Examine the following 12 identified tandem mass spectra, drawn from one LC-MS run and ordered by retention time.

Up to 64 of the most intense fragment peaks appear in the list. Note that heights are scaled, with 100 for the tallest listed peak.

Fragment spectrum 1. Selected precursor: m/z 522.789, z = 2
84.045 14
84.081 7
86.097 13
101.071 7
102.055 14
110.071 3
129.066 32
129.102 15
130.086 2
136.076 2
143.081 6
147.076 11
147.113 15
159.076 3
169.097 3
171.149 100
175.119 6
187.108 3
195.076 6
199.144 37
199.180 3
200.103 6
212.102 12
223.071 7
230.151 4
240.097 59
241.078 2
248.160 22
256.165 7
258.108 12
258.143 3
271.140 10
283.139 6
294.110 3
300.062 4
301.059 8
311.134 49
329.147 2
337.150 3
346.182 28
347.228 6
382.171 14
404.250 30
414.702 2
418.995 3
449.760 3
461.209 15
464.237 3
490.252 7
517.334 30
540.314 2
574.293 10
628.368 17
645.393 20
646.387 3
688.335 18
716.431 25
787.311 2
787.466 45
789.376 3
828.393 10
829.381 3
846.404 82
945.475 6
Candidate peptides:
  EQAAQIGVTK (prob. 99%)
Monoisotopic mass: 1043.5611 Da; Backbone bonds with an ion: 8 of 9; Precursor neutral mass: 1043.563 Da; Order not shown by the fragments: E1-Q2
Assignments:
147.113 y1
248.160 y2
347.228 y3
404.250 y4
517.334 y5
645.393 y6
716.431 y7
787.466 y8
258.108 b2
329.147 b3
129.102 y1-H2O
130.086 y1-NH3
230.151 y2-H2O
628.368 y6-NH3
240.097 b2-H2O
311.134 b3-H2O
382.171 b4-H2O
102.055 a1
143.081 internal AA
200.103 internal QA
258.143 internal GVT
271.140 internal QAA
84.045 immonium E-H2O
84.081 immonium K-NH3
86.097 immonium L/I
101.071 immonium Q
Likely co-fragmented peptide: VVGTNIDGNR, 2+, precursor 522.78. Ions: y1 175.119, b2 199.144, b3 256.165, y3 346.182, y4 461.209, y5 574.293, y6 688.335, y8 846.404, y9 945.475

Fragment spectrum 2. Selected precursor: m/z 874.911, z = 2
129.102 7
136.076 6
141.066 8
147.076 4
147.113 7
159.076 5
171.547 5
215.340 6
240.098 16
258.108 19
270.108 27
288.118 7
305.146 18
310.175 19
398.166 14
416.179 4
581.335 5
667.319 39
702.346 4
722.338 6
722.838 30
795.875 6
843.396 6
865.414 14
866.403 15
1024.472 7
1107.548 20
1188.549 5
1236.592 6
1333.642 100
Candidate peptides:
  GTEQPEGGKYQTYYK (prob. 99%)
Monoisotopic mass: 1747.8053 Da; Backbone bonds with an ion: 9 of 14; Precursor neutral mass: 1747.807 Da; Order not shown by the fragments: G1-T2, G7-K9, Q11-Y13
Assignments:
147.113 y1
310.175 y2
702.346 y5
865.414 y6
1107.548 y9
1236.592 y10
1333.642 y11
667.319 y11²⁺
795.875 y13²⁺
159.076 b2
288.118 b3
416.179 b4
129.102 y1-H2O
722.838 y12-NH3²⁺
141.066 b2-H2O
270.108 b3-H2O
398.166 b4-H2O
866.403 precursor-NH3²⁺
240.098 internal EQ-H2O
258.108 internal EQ
136.076 immonium Y

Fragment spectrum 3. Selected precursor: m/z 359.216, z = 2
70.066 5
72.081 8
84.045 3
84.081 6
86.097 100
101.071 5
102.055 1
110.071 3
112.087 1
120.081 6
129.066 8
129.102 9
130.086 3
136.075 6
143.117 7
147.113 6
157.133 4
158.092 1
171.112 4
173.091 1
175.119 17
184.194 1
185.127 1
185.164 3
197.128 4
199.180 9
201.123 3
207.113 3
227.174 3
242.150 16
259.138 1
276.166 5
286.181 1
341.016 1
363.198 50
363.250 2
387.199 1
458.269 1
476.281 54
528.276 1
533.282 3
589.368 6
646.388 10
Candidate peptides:
  AGLLSTR (prob. 99%)
Monoisotopic mass: 716.4181 Da; Backbone bonds with an ion: 6 of 6; Precursor neutral mass: 716.417 Da; Order not shown by the fragments: none
Assignments:
175.119 y1
276.166 y2
363.198 y3
476.281 y4
589.368 y5
646.388 y6
129.066 b2
242.150 b3
158.092 y1-NH3
259.138 y2-NH3
458.269 y4-H2O
286.181 y5-H2O²⁺
101.071 a2
143.117 internal GL-CO
171.112 internal GL
199.180 internal LL-CO
201.123 internal LS
227.174 internal LL
86.097 immonium L/I
112.087 immonium R-NH3

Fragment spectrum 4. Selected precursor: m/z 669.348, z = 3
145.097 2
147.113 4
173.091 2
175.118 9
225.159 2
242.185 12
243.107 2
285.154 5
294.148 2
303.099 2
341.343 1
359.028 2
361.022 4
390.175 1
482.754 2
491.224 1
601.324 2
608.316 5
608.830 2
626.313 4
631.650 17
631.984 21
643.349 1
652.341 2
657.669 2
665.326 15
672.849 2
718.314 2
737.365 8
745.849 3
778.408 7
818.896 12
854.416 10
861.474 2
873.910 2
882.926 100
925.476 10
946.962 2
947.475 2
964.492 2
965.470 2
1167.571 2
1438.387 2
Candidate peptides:
  LKGAYEESQEQLEAVRR (prob. 99%)
Monoisotopic mass: 2005.0229 Da; Backbone bonds with an ion: 7 of 16; Precursor neutral mass: 2005.022 Da; Order not shown by the fragments: E7-R16
Assignments:
175.118 y1
672.849 y11²⁺
737.365 y12²⁺
818.896 y13²⁺
854.416 y14²⁺
882.926 y15²⁺
631.650 y16³⁺
242.185 b2
225.159 b2-NH3
631.984 y16³⁺ isotope
Likely co-fragmented peptide: ATGGQFIGSQVM[+15.9949]K, 2+, precursor 670.34. Ions: y1 147.113, b2 173.091, y2 294.148, y6 665.326, y7 778.408, y8 925.476, y11 1167.571

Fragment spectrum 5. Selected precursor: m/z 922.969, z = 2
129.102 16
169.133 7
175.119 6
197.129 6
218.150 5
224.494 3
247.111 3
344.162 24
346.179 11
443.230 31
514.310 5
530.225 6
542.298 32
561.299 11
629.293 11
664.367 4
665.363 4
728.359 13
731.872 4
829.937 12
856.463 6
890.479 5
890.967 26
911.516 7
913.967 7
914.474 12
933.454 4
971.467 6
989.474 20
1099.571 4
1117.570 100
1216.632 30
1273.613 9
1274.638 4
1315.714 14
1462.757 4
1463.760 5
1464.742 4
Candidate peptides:
  GEPVM[+15.9949]VVPTISDEEAKK (prob. 90%)
Monoisotopic mass: 1843.9237 Da; Backbone bonds with an ion: 5 of 16; Precursor neutral mass: 1843.923 Da; Order not shown by the fragments: G1-E2, P3-V4, P8-K17
Assignments:
1117.570 y10
1216.632 y11
1315.714 y12
1462.757 y13
731.872 y13²⁺
829.937 y15²⁺
530.225 b5
629.293 b6
728.359 b7
129.102 y1-H2O
1099.571 y10-H2O
664.367 b7-CH4SO
890.967 precursor-CH4SO²⁺
913.967 precursor-H2O²⁺
169.133 internal PV-CO
197.129 internal PV
247.111 internal VM[+15.9949]
344.162 internal PVM[+15.9949]
346.179 internal VM[+15.9949]V
443.230 internal PVM[+15.9949]V
542.298 internal PVM[+15.9949]VV
914.474 precursor-H2O²⁺ isotope
1463.760 y13 isotope

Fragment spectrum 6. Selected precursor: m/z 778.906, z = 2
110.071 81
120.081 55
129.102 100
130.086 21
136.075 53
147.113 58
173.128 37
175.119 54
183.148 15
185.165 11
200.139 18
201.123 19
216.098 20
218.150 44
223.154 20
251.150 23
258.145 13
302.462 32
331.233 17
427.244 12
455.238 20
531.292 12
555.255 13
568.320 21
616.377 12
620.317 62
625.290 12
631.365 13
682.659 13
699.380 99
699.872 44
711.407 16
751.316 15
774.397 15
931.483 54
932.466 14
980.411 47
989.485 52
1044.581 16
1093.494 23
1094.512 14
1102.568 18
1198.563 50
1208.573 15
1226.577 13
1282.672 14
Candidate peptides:
  FGIHINEDNSVIAK (prob. 99%)
Monoisotopic mass: 1555.7995 Da; Backbone bonds with an ion: 6 of 13; Precursor neutral mass: 1555.797 Da; Order not shown by the fragments: F1-I3, N6-V11
Assignments:
147.113 y1
218.150 y2
331.233 y3
989.485 y9
1102.568 y10
620.317 y11²⁺
455.238 b4
568.320 b5
1226.577 b11
129.102 y1-H2O
130.086 y1-NH3
200.139 y2-H2O
201.123 y2-NH3
555.255 b10-H2O²⁺
1208.573 b11-H2O
427.244 a4
110.071 immonium H
120.081 immonium F

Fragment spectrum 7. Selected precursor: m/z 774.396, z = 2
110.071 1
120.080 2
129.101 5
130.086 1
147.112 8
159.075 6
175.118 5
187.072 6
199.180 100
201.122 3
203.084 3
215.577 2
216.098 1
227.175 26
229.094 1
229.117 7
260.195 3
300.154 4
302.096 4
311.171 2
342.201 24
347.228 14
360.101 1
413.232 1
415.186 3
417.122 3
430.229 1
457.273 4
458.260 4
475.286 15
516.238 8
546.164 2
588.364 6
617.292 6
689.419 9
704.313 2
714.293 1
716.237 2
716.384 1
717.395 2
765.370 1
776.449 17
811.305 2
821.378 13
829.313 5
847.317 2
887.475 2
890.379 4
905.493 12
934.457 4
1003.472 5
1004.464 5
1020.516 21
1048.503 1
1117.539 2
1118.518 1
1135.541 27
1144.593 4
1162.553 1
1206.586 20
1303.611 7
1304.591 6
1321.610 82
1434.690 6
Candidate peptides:
  IIDADDESTIQSLK (prob. 99%)
Monoisotopic mass: 1546.7726 Da; Backbone bonds with an ion: 13 of 13; Precursor neutral mass: 1546.777 Da; Order not shown by the fragments: none
Assignments:
147.112 y1
260.195 y2
347.228 y3
475.286 y4
588.364 y5
689.419 y6
776.449 y7
905.493 y8
1020.516 y9
1135.541 y10
1206.586 y11
1321.610 y12
1434.690 y13
227.175 b2
342.201 b3
129.101 y1-H2O
130.086 y1-NH3
457.273 y4-H2O
458.260 y4-NH3
887.475 y8-H2O
1117.539 y10-H2O
1118.518 y10-NH3
1303.611 y12-H2O
1304.591 y12-NH3
199.180 a2
159.075 internal DA-CO
187.072 internal DA
201.122 internal SL
216.098 internal QS
229.117 internal ID
300.154 internal IDA
302.096 internal DAD
360.101 internal DDE
417.122 internal DADD
430.229 internal STIQ

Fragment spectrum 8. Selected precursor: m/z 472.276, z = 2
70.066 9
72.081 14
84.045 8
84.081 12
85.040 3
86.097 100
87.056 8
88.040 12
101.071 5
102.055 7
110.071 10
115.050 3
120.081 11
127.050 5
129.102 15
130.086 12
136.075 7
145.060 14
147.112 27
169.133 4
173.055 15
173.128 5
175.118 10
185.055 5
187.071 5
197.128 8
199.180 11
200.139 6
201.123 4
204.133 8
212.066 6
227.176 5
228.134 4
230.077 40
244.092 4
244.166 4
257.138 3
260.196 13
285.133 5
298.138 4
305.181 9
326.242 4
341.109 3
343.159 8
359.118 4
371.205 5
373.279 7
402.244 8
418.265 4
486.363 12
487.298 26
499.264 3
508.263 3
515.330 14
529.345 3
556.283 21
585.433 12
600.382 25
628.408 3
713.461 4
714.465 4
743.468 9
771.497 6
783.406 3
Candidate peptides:
  DGGEVLLIK (prob. 99%)
Monoisotopic mass: 942.5386 Da; Backbone bonds with an ion: 7 of 8; Precursor neutral mass: 942.537 Da; Order not shown by the fragments: D1-G2
Assignments:
147.112 y1
260.196 y2
373.279 y3
486.363 y4
585.433 y5
771.497 y7
173.055 b2
230.077 b3
359.118 b4
129.102 y1-H2O
130.086 y1-NH3
212.066 b3-H2O
341.109 b4-H2O
88.040 a1
145.060 a2
87.056 internal GG-CO
115.050 internal GG
187.071 internal GE
199.180 internal LL-CO
227.176 internal LL
244.092 internal GGE
326.242 internal VLL
343.159 internal GGEV
72.081 immonium V
84.045 immonium E-H2O
84.081 immonium K-NH3
86.097 immonium L/I
102.055 immonium E
Likely co-fragmented peptide: RVDGAGINIINLR, 3+, precursor 470.94. Ions: y1 175.118, b3 371.205, y3 402.244, b5 499.264, y4 515.330, b6 556.283, y5 628.408, b8 783.406

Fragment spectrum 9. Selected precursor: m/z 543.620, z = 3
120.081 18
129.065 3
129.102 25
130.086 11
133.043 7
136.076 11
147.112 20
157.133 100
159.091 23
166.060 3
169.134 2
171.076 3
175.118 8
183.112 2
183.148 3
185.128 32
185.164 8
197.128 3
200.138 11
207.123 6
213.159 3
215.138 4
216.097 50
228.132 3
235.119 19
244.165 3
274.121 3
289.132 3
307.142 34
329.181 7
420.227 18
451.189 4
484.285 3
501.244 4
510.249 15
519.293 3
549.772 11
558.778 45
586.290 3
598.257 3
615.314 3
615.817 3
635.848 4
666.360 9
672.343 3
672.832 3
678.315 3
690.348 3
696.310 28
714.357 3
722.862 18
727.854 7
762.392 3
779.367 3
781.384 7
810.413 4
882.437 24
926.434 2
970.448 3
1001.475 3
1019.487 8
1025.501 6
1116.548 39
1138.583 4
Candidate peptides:
  ALTNLPHTDFVLC[+57.0215]K (prob. 99%)
Monoisotopic mass: 1627.8392 Da; Backbone bonds with an ion: 12 of 13; Precursor neutral mass: 1627.838 Da; Order not shown by the fragments: A1-L2
Assignments:
147.112 y1
307.142 y2
420.227 y3
519.293 y4
666.360 y5
781.384 y6
882.437 y7
1019.487 y8
510.249 y8²⁺
1116.548 y9
558.778 y9²⁺
615.314 y10²⁺
672.343 y11²⁺
722.862 y12²⁺
185.128 b2
129.102 y1-H2O
130.086 y1-NH3
289.132 y2-H2O
1001.475 y8-H2O
501.244 y8-H2O²⁺
549.772 y9-H2O²⁺
714.357 y12-NH3²⁺
157.133 a2
185.164 internal VL-CO
197.128 internal LT-H2O
200.138 internal NL-CO
207.123 internal PH-CO
213.159 internal VL
215.138 internal LT
216.097 internal TN
228.132 internal NL
235.119 internal PH
274.121 internal LC[+57.0215]
329.181 internal LTN
451.189 internal PHTD
598.257 internal PHTDF
120.081 immonium F
133.043 immonium C(cam)
615.817 y10²⁺ isotope

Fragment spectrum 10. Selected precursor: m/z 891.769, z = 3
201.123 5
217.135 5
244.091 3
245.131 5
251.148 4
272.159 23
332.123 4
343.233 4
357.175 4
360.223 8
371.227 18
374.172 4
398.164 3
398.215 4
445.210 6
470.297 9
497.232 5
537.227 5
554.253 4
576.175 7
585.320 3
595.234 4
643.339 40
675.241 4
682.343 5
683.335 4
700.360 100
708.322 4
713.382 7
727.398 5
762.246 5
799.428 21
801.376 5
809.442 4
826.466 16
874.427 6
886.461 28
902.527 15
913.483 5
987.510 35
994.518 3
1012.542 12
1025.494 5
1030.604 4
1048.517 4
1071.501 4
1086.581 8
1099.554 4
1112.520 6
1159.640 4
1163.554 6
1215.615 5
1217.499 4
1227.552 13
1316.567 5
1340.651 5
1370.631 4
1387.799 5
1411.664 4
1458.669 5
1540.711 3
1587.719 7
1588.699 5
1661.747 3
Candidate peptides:
  TAVVVDQLWSDDEEVTSVGPGENVK (prob. 99%)
Monoisotopic mass: 2672.2817 Da; Backbone bonds with an ion: 15 of 24; Precursor neutral mass: 2672.285 Da; Order not shown by the fragments: T1-V3, S10-E13, P20-E22, N23-K25
Assignments:
360.223 y3
643.339 y6
700.360 y7
799.428 y8
886.461 y9
987.510 y10
1086.581 y11
1215.615 y12
1661.747 y16
801.376 y22³⁺
272.159 b3
371.227 b4
470.297 b5
585.320 b6
713.382 b7
826.466 b8
1012.542 b9
1458.669 b13
1587.719 b14
682.343 y7-H2O
683.335 y7-NH3
809.442 b8-NH3
343.233 a4
201.123 internal VT
244.091 internal DQ
357.175 internal DQL
398.164 internal PGEN
497.232 internal PGENV

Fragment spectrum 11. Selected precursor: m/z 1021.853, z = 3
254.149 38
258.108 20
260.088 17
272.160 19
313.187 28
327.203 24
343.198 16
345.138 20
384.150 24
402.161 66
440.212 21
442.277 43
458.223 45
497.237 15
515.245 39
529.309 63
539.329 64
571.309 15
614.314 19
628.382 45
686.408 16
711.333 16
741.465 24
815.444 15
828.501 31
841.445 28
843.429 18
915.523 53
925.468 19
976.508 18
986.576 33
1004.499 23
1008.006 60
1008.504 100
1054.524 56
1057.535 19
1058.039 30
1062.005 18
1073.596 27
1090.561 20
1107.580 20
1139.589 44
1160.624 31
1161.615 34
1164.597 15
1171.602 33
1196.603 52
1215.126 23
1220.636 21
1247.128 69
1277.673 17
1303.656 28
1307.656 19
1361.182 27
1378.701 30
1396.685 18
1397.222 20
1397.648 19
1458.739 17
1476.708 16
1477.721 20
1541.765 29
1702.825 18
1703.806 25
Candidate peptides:
  ISAADLTNGITSAGHLYAM[+15.9949]SSASSLVSPVAR (prob. 99%)
Monoisotopic mass: 3062.5343 Da; Backbone bonds with an ion: 21 of 30; Precursor neutral mass: 3062.537 Da; Order not shown by the fragments: I1-A3, S12-L16, P28-R31
Assignments:
442.277 y4
529.309 y5
628.382 y6
741.465 y7
828.501 y8
915.523 y9
986.576 y10
1073.596 y11
1160.624 y12
1307.656 y13
1378.701 y14
1541.765 y15
1054.524 y21²⁺
1139.589 y23²⁺
1196.603 y24²⁺
1247.128 y25²⁺
1303.656 y26²⁺
1361.182 y27²⁺
1396.685 y28²⁺
272.160 b3
343.198 b4
458.223 b5
571.309 b6
843.429 b9
1057.535 b11
1107.580 y23-CH4SO²⁺
1164.597 y24-CH4SO²⁺
1215.126 y25-CH4SO²⁺
254.149 b3-H2O
440.212 b5-H2O
258.108 internal AAD

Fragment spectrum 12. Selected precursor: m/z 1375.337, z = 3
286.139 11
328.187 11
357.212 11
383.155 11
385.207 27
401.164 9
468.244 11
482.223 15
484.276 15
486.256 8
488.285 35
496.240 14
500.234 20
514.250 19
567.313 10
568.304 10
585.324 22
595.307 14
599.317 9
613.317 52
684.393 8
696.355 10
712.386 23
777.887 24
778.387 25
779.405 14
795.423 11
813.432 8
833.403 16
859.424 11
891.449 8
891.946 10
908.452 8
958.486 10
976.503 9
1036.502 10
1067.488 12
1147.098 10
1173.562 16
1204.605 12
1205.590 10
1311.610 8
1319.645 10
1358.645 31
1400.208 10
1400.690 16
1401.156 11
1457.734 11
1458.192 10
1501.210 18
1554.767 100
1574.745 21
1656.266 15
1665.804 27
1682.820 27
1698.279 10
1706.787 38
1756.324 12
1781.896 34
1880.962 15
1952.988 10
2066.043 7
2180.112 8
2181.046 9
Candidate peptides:
  VEVGDLVTYFSDYEVDLNNAVVQPVGQHQEYQPFPK (prob. 99%)
Monoisotopic mass: 4122.9851 Da; Backbone bonds with an ion: 24 of 35; Precursor neutral mass: 4122.989 Da; Order not shown by the fragments: V1-V3, S11-D12, Y13-V15, N19-A20, G26-Q27, Y31-Q32, P33-K36
Assignments:
488.285 y4
779.405 y6
908.452 y7
1036.502 y8
1173.562 y9
1358.645 y11
1457.734 y12
1554.767 y13
777.887 y13²⁺
1682.820 y14
1781.896 y15
891.449 y15²⁺
1880.962 y16
2066.043 y18
2180.112 y19
1147.098 y20²⁺
1204.605 y21²⁺
1400.208 y24²⁺
1501.210 y26²⁺
1574.745 y27²⁺
1656.266 y28²⁺
1706.787 y29²⁺
1756.324 y30²⁺
328.187 b3
385.207 b4
500.234 b5
613.317 b6
712.386 b7
813.432 b8
976.503 b9
599.317 y5-NH3
1665.804 y14-NH3
833.403 y14-NH3²⁺
1698.279 y29-NH3²⁺
482.223 b5-H2O
595.307 b6-H2O
795.423 b8-H2O
958.486 b9-H2O
357.212 a4
585.324 a6
684.393 a7
286.139 internal EVG
401.164 internal EVGD
778.387 y13²⁺ isotope
891.946 y15²⁺ isotope

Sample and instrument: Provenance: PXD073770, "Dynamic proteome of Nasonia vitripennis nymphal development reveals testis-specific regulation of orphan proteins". The analysed material came from Nasonia vitripennis. Protease for the digest: trypsin. Tandem mass spectra were obtained on Q Exactive HF.